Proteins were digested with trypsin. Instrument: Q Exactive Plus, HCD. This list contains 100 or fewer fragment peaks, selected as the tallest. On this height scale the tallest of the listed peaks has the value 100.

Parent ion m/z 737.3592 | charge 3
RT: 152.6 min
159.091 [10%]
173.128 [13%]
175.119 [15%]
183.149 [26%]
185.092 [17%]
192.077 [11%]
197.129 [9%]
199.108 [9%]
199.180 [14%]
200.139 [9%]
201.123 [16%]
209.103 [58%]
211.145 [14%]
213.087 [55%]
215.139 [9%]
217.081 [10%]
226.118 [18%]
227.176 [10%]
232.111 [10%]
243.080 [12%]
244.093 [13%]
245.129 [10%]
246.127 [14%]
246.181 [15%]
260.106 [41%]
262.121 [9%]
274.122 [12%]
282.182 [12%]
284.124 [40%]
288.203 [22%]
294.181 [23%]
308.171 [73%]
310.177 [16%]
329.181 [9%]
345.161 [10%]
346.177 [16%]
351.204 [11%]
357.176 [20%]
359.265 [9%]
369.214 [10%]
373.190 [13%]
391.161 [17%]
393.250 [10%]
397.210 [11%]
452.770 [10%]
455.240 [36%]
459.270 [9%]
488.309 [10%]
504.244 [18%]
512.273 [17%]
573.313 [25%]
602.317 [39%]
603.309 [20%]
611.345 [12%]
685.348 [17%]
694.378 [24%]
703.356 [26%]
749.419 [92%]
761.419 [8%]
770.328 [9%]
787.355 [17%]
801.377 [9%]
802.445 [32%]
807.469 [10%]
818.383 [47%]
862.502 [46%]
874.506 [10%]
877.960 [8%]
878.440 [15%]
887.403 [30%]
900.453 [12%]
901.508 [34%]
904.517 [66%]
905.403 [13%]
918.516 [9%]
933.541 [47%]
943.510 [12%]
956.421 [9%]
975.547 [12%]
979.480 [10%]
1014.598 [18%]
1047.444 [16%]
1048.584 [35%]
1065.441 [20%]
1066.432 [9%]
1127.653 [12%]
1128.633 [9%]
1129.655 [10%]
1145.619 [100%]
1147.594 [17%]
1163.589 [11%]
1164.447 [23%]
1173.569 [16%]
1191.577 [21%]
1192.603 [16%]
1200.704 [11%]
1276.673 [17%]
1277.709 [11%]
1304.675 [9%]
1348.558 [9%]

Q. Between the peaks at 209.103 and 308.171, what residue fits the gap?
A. The residue mass of valine (V) is 99.068, which matches the gap of 99.068.

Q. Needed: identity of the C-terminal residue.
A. Lysine, symbol K.

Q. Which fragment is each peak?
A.
m/z 246.181: y2
m/z 359.265: y3
m/z 488.309: y4
m/z 749.419: y6
m/z 862.502: y7
m/z 933.541: y8
m/z 1145.619: y10
m/z 573.313: y10++
m/z 209.103: b2
m/z 308.171: b3
m/z 455.240: b4
m/z 703.356: b6
m/z 818.383: b7
m/z 1065.441: b9
m/z 1348.558: b12
m/z 685.348: b6-H2O
m/z 887.403: b8-H2O
m/z 1047.444: b9-H2O
m/z 284.124: int(PDA)
m/z 357.176: int(NEL)
m/z 391.161: int(FNE)
m/z 397.210: int(PDAL)
m/z 504.244: int(LFNE)

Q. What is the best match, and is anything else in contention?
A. AHVFFTDSC[+57.0215]PDALFNELVK
P(correct): 0.99
Alternative assignments: n/a

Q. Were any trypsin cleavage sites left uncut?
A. No.